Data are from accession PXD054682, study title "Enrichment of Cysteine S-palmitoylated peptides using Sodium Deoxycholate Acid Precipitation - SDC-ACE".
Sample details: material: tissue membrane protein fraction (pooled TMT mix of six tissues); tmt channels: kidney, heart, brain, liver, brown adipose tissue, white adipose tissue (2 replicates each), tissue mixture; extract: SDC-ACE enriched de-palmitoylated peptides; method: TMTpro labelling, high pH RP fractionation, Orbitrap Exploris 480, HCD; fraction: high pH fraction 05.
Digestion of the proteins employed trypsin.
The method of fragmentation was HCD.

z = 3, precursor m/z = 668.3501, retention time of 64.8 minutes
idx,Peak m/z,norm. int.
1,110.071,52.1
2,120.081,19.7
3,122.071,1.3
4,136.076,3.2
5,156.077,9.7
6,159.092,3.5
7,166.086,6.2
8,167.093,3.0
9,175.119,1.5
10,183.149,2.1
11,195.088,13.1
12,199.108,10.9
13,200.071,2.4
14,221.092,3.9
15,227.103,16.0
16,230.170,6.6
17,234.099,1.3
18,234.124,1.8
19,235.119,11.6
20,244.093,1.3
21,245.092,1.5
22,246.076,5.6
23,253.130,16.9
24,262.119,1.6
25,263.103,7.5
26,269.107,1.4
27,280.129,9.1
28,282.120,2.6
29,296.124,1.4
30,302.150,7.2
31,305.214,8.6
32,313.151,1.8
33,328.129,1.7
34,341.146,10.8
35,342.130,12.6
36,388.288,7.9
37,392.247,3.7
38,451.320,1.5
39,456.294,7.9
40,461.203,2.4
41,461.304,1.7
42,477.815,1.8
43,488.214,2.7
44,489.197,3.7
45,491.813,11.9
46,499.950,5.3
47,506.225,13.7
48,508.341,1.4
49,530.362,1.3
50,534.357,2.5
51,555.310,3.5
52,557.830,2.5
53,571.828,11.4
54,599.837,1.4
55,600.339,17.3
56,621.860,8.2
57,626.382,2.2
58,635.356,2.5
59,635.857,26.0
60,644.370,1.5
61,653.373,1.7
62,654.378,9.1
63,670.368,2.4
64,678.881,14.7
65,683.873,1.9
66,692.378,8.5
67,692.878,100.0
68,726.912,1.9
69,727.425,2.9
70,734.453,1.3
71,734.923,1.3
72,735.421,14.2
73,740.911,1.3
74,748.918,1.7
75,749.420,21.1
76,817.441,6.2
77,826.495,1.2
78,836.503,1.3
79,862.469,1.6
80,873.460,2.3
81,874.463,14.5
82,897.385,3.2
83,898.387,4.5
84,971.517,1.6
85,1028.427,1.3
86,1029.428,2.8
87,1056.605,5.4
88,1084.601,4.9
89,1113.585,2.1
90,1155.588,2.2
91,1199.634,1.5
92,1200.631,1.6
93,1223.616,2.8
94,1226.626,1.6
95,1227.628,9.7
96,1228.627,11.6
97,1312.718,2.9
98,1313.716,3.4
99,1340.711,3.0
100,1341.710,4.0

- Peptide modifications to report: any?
  Yes, this peptide carries a TMTpro tag on the N-terminus, a TMTpro tag on K3 and carbamidomethylation on C5.

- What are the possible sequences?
  (+304.21)-SSK(+304.21)AC(+57.02)GANLPENF
Match confidence: 90%

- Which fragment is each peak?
  692.88 b8²⁺; 635.86 b7²⁺; 749.42 b9²⁺; 120.08 Imm-F; 600.34 b6²⁺; 506.23 y4; 491.81 b4²⁺; 571.83 b5²⁺; 341.15 PEN internal; 280.13 y2; 305.21 intact tag; 456.29 b3²⁺; 263.10 y2-NH3; 166.09 y1; 392.25 b1; 489.20 y4-NH3; 488.21 y4-H2O; 683.87 b8-H2O²⁺; 262.12 y2-H2O; 862.47 b11²⁺; 740.91 b9-NH3²⁺

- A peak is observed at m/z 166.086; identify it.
  That's y1 at m/z 166.086, in other words the last residue (F), charge 1+.

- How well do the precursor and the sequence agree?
  Taking 668.3552 as the calculated m/z, the error equals -7.7 ppm.

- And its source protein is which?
  Bifunctional epoxide hydrolase 2 (Ephx2, P34914, Mus musculus), residues 74 to 86.